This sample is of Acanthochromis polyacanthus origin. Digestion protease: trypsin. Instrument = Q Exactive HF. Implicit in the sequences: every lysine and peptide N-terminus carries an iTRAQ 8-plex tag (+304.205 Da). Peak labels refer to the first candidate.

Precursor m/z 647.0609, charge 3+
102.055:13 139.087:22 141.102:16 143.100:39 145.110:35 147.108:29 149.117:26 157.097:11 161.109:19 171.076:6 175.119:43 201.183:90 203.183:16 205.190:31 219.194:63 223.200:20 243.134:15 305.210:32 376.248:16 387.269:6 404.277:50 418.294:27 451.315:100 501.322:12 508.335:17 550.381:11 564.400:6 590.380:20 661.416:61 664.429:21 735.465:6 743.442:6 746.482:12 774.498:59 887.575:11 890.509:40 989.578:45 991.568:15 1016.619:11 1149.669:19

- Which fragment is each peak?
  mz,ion
451.315,y1
661.416,b4
774.498,b5
305.210,whole tag
418.294,b1
664.429,y3
590.380,b3
102.055,imm E
501.322,b2-H2O
887.575,b6
550.381,y2
1016.619,b7
735.465,y4

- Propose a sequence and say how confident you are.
  LTAALLESTANVK (high, 99%)

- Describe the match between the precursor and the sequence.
  -0.1 ppm, based on a calculated m/z of 647.0610.

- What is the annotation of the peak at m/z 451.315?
  Assignment for m/z 451.315: y1, i.e. the last residue (K), charge 1+.

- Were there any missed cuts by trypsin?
  No missed cleavages.